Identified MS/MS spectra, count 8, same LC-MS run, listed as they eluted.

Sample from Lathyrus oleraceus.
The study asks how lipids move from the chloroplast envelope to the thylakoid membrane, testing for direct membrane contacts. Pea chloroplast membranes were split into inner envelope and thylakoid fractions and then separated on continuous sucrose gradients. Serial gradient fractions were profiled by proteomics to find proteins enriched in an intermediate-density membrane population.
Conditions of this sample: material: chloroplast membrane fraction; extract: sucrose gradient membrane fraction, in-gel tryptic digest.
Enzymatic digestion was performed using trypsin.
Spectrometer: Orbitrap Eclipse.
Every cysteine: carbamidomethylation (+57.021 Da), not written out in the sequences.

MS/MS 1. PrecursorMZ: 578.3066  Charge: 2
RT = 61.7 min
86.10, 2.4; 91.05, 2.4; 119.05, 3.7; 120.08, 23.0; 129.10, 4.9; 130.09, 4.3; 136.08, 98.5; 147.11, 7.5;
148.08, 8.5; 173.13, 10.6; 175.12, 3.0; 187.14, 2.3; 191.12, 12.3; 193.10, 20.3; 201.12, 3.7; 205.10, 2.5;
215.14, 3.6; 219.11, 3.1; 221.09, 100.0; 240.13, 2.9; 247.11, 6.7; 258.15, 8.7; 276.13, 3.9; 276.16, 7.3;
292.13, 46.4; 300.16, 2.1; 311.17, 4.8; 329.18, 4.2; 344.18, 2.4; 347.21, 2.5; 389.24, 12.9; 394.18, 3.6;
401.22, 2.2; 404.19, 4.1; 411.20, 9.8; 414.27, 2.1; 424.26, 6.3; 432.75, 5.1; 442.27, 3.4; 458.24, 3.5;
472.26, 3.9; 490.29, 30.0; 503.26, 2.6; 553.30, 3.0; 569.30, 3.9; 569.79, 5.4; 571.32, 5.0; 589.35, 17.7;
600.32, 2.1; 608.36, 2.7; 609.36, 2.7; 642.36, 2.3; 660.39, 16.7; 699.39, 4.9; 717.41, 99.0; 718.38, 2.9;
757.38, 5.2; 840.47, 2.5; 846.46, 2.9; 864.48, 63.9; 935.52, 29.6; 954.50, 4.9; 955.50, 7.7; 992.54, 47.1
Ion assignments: 86.10 Imm-L/I, 120.08 Imm-F, 129.10 y1-18, 130.09 y1-17, 136.08 Imm-Y, 147.11 y1, 173.13 VT-28 internal, 187.14 TL-28 internal, 191.12 AF-28 internal, 193.10 a2, 201.12 VT internal, 205.10 FG internal, 215.14 TL internal, 219.11 AF internal, 221.09 b2, 258.15 y2-18, 276.16 y2, 292.13 b3, 329.18 GAVT internal, 344.18 TLE internal, 389.24 y3, 432.75 y8(2+), 490.29 y4, 569.30 precursor-18(2+), 569.79 precursor-17(2+), 589.35 y5, 660.39 y6, 717.41 y7, 864.48 y8, 935.52 y9, 992.54 y10
Likeliest peptide: YGAFGAVTLEK, probability 99%
Calculated monoisotopic mass: 1154.5972 Da | Intensity explained: 84% | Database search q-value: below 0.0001 | Source protein: Protein RETICULATA-RELATED 1, chloroplastic (KIW84_056920, A0A9D5ALS9) | Protein's organism: Pisum sativum | Observed mass: 1154.599 Da

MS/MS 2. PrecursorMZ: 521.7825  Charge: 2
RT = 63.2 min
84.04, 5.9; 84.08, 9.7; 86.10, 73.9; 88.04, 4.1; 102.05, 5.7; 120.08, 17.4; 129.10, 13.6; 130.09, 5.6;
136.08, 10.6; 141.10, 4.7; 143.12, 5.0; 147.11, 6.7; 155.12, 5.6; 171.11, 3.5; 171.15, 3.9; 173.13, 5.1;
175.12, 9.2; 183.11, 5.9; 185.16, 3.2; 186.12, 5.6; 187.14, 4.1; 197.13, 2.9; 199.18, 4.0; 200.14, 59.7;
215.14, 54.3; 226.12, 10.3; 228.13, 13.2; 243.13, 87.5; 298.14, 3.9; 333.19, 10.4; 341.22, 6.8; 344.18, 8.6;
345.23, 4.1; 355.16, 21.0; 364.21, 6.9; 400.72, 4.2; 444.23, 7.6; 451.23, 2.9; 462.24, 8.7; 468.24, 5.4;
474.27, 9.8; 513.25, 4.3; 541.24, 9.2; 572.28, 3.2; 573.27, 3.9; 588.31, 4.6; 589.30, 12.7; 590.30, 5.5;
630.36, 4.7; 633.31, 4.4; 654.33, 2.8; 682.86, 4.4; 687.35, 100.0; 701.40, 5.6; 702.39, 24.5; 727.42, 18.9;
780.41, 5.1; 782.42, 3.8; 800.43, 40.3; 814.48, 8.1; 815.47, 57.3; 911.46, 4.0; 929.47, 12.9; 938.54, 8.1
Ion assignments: 84.04 Imm-E-18, 84.08 Imm-K-17, 86.10 Imm-L/I, 102.05 Imm-E, 129.10 y1-18, 130.09 y1-17, 147.11 y1, 215.14 a2, 226.12 PQ internal, 243.13 b2, 333.19 y2, 344.18 y5(2+), 355.16 PQE internal, 400.72 y6(2+), 444.23 y3-18, 462.24 y3, 468.24 EIPQ internal, 541.24 PQEW internal, 573.27 y4-17, 590.30 y4, 687.35 y5, 782.42 y6-18, 800.43 y6, 911.46 y7-18, 929.47 y7
Likeliest peptide: IEIPQEWK, probability 99%
Calculated monoisotopic mass: 1041.5495 Da | Intensity explained: 58% | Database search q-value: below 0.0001 | Source protein: PsbP domain-containing protein 3 (KIW84_050260, A0A9D4WJ57) | Protein's organism: Pisum sativum | Observed mass: 1041.550 Da

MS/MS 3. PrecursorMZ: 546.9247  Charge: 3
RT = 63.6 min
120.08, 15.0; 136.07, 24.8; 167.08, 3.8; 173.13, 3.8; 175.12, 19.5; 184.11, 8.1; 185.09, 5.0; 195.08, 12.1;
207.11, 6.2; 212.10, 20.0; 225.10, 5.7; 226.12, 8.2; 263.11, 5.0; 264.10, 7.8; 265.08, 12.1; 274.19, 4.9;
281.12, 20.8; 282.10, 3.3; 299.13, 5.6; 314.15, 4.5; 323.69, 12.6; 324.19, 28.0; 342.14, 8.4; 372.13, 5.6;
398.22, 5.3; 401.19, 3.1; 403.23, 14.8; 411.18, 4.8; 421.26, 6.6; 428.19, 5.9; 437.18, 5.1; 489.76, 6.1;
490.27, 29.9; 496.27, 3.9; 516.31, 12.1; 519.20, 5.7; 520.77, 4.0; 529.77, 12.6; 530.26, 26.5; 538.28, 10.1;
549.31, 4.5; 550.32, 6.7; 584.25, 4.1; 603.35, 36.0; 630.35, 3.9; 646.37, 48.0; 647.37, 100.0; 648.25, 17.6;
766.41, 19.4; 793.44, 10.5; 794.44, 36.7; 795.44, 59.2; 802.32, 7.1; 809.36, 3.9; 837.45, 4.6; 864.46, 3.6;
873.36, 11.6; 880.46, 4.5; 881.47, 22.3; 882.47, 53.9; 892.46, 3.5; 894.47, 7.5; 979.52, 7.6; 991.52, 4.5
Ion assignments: 120.08 Imm-F, 136.07 Imm-Y, 175.12 y1, 225.10 b2, 226.12 PGA internal, 372.13 b3, 403.23 y3, 437.18 b8(2+), 496.27 y9(2+), 516.31 y4, 519.20 b4, 584.25 b5-64, 603.35 y5, 648.25 b5, 766.41 y6, 802.32 b7, 809.36 b8-64, 837.45 y7, 873.36 b8, 894.47 y8, 991.52 y9
Likeliest peptide: SHM[+15.9949]FEPGAYSLLDR, probability 99%
Calculated monoisotopic mass: 1637.7508 Da | Intensity explained: 27% | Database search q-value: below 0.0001 | Source protein: Protein RETICULATA-RELATED 3 (KIW84_033874, A0A9D4XWY1) | Protein's organism: Pisum sativum | Observed mass: 1637.752 Da
Looks chimeric with: NPSFPQFVR (2+, m/z 546.29): 212.10 b2, 274.19 y2, 421.26 y3, 549.31 y4, 646.37 y5, 793.44 y6, 880.46 y7

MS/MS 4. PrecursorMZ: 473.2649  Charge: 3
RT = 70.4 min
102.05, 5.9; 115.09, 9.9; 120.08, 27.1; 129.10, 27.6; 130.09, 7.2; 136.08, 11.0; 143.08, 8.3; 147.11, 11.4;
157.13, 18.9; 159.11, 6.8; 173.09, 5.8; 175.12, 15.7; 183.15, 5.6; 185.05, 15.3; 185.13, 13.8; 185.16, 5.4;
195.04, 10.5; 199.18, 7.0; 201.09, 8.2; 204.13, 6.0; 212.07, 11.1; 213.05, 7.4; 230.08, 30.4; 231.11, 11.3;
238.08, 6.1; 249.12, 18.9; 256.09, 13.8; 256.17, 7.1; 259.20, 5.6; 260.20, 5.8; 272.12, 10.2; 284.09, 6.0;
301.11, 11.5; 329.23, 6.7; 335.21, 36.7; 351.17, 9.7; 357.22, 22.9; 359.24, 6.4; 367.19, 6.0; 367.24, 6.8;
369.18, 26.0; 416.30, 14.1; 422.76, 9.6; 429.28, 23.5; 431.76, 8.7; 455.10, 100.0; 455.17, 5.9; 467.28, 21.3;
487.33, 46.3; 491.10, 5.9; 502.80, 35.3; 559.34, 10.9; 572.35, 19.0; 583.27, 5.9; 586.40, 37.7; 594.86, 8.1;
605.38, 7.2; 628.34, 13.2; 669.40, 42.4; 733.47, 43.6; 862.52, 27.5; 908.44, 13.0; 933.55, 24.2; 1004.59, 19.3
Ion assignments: 102.05 Imm-E, 115.09 AA-28 internal, 120.08 Imm-F, 129.10 y1-18, 130.09 y1-17, 143.08 AA internal, 147.11 y1, 157.13 AL-28 internal, 173.09 AE-28 internal, 185.13 AL internal, 201.09 AE internal, 212.07 b2-18, 213.05 b2-17, 230.08 b2, 256.17 ALA internal, 272.12 AAE internal, 284.09 b3-17, 301.11 b3, 367.24 y6(2+), 416.30 y3, 422.76 y7-18(2+), 431.76 y7(2+), 467.28 y8(2+), 487.33 y4, 502.80 y9(2+), 559.34 y10(2+), 586.40 y5, 594.86 y11(2+), 733.47 y6, 862.52 y7, 933.55 y8, 1004.59 y9
Likeliest peptide: DNALAAEFVAIRK, probability 99%
Calculated monoisotopic mass: 1416.7725 Da | Intensity explained: 52% | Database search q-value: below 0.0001 | Source protein: Uncharacterized protein (KIW84_050406, A0A9D5AC14) | Protein's organism: Pisum sativum | Observed mass: 1416.773 Da

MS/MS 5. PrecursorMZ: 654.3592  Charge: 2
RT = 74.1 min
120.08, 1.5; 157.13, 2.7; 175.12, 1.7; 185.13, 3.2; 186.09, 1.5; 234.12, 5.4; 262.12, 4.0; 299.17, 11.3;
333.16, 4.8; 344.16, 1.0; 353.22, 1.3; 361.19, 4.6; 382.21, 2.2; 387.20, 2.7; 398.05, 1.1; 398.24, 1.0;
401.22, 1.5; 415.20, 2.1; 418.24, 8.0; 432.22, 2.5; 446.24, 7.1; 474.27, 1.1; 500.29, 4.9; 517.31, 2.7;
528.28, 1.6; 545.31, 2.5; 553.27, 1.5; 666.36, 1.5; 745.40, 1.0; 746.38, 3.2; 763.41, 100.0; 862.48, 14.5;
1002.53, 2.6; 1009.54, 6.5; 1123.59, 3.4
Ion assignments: 120.08 Imm-F, 157.13 a2, 175.12 y1, 185.13 b2, 186.09 AN internal, 234.12 NF-28 internal, 262.12 NF internal, 299.17 b3, 333.16 ANF internal, 361.19 NFV internal, 382.21 y6(2+), 418.24 a4, 432.22 ANFV internal, 446.24 b4, 517.31 a5, 528.28 b5-17, 545.31 b5, 553.27 y4, 666.36 y5, 745.40 y6-18, 746.38 y6-17, 763.41 y6, 862.48 y7, 1009.54 y8, 1123.59 y9
Likeliest peptide: LANFVPLTNYR, probability 99%
Calculated monoisotopic mass: 1306.7034 Da | Intensity explained: 91% | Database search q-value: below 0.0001 | Observed mass: 1306.704 Da

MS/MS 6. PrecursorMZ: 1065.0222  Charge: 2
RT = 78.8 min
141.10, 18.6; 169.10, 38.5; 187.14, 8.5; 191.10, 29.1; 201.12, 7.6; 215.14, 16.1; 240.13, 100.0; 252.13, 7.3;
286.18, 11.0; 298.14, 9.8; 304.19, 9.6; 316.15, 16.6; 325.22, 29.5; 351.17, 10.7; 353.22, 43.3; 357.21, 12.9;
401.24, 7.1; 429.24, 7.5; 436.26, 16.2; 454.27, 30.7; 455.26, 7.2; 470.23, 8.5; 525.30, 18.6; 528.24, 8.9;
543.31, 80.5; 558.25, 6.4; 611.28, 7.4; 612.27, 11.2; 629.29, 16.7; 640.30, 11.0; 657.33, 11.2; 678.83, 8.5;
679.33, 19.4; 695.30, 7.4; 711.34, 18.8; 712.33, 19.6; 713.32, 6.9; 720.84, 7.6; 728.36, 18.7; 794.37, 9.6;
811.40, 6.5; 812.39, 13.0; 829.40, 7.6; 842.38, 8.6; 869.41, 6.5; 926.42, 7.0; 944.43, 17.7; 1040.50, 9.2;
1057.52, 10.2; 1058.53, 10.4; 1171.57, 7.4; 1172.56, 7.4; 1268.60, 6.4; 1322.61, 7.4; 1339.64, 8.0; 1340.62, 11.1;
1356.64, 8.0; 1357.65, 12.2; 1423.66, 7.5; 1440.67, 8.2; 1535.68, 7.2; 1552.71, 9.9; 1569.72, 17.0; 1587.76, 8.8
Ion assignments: 191.10 y2, 201.12 b2, 240.13 PAA internal, 286.18 y3-18, 298.14 b3-18, 304.19 y3, 316.15 b3, 353.22 PAAL internal, 357.21 y4-18, 401.24 a4, 429.24 b4, 454.27 PAALT internal, 525.30 y6-18, 543.31 y6, 640.30 b6-17, 657.33 b6, 711.34 b7-17, 728.36 b7, 811.40 b8-18, 829.40 b8, 926.42 b9-18, 944.43 b9, 1040.50 b10-17, 1057.52 b10, 1058.53 b10+i, 1171.57 b11, 1356.64 b13, 1357.65 b13+i, 1440.67 b14-17
Likeliest peptide: VTDLNNATDLNNATEPAALTA, probability 99%
Calculated monoisotopic mass: 2128.0284 Da | Intensity explained: 57% | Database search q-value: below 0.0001 | Source protein: Biotin carboxylase (KIW84_070615, A0A9D4VGS8) | Protein's organism: Pisum sativum | Observed mass: 2128.030 Da

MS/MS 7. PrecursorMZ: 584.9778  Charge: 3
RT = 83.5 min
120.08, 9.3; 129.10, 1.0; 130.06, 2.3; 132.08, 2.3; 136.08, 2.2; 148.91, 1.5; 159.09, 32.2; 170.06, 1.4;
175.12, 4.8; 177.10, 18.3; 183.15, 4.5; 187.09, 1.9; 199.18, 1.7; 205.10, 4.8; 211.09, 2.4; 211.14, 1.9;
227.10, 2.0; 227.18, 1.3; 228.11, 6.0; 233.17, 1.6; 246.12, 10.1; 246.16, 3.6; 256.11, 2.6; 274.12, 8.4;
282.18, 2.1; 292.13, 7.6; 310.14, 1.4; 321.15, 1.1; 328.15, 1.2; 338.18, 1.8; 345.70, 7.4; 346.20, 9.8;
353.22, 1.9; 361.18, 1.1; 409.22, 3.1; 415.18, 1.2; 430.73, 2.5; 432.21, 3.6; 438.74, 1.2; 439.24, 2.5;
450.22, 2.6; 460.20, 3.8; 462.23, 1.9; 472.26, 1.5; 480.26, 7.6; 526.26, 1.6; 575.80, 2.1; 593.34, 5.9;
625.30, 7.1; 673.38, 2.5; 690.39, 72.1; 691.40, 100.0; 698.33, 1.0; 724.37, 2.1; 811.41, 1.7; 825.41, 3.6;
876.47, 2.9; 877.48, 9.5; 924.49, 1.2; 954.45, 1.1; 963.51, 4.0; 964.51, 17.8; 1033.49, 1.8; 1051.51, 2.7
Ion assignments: 120.08 Imm-F, 136.08 Imm-Y, 175.12 y1, 233.17 a2, 246.16 y2, 361.18 y3, 462.23 y4, 472.26 b4-18, 526.26 y9(2+), 575.80 y10(2+), 625.30 y5, 724.37 y6, 811.41 y14-18(2+), 825.41 y7, 954.45 y8, 1033.49 y9-18, 1051.51 y9
Likeliest peptide: IFQTLVPETVYTDAR, probability 90%
Calculated monoisotopic mass: 1751.9094 Da | Intensity explained: 11% | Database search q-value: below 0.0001 | Source protein: Uncharacterized protein (KIW84_015818, A0A9D5H117) | Protein's organism: Pisum sativum | Observed mass: 1751.912 Da
Looks chimeric with: GFSWPIAAYR (2+, m/z 584.30): 205.10 b2, 292.13 b3, 338.18 y2, 409.22 y3, 480.26 y4, 593.34 y5, 690.39 y6, 876.47 y7, 963.51 y8

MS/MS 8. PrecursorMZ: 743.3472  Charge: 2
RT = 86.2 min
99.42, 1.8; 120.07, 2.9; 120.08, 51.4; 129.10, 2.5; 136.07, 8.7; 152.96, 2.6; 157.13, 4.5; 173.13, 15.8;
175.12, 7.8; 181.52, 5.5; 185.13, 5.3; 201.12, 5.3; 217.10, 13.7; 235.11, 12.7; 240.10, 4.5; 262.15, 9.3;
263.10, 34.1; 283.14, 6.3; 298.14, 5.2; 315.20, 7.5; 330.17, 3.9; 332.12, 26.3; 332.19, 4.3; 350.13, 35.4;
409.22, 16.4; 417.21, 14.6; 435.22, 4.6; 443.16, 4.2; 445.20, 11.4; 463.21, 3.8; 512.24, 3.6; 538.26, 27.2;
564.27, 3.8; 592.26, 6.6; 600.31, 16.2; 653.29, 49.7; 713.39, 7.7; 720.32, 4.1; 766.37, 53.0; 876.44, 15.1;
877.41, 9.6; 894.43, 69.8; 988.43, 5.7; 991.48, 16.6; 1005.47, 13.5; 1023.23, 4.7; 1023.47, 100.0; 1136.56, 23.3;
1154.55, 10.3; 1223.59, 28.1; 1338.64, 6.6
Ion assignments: 120.08 Imm-F, 173.13 SL-28 internal, 175.12 y1, 201.12 SL internal, 235.11 a2, 262.15 y2, 263.10 b2, 330.17 SLE internal, 332.12 b3-18, 350.13 b3, 409.22 y3, 435.22 a4, 445.20 b4-18, 463.21 b4, 512.24 y8(2+), 538.26 y4, 592.26 b5, 653.29 y5, 720.32 b6, 766.37 y6, 877.41 y7-17, 894.43 y7, 1005.47 y8-18, 1023.47 y8, 1136.56 y9, 1223.59 y10
Likeliest peptide: FDSLEQLDEFSR, probability 99%
Calculated monoisotopic mass: 1484.6783 Da | Intensity explained: 78% | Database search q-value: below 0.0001 | Observed mass: 1484.680 Da